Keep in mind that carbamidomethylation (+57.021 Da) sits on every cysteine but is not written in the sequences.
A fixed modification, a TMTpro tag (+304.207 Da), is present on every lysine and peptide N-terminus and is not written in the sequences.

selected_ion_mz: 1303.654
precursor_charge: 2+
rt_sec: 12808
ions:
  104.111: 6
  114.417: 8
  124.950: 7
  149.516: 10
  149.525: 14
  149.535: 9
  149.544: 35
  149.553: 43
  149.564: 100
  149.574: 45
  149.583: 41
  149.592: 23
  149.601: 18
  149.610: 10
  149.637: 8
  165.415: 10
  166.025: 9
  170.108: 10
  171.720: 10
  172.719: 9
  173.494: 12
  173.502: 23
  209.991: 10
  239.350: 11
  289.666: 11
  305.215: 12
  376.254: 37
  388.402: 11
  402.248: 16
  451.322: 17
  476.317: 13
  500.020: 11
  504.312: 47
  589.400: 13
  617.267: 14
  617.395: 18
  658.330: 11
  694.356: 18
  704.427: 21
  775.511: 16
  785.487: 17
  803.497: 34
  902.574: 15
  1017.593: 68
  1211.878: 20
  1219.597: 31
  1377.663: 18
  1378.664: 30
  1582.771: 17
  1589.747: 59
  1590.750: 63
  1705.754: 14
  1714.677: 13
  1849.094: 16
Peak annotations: 1017.593 -> b7 | 1590.750 -> y14 isotope | 1589.747 -> y14 | 504.312 -> b2 | 376.254 -> b1 | 803.497 -> b5 | 1219.597 -> y10 | 1378.664 -> y12 isotope | 704.427 -> b4 | 617.395 -> b3 | 694.356 -> y5 | 1377.663 -> y12 | 785.487 -> b5-H2O | 402.248 -> y3 | 902.574 -> b6 | 589.400 -> a3 | 476.317 -> a2 | 305.215 -> whole tag
Peptide: AQLSVVDPDSAPGEIEYEVQR 90%
Theoretical neutral mass: 2605.3196 Da; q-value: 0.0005; Measured neutral mass: 2605.293 Da

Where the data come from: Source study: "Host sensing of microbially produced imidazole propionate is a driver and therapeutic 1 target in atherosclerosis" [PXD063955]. Organism of origin: Mus musculus. Digestion was done with trypsin. The instrument in this experiment was Orbitrap Fusion; ions were fragmented by HCD.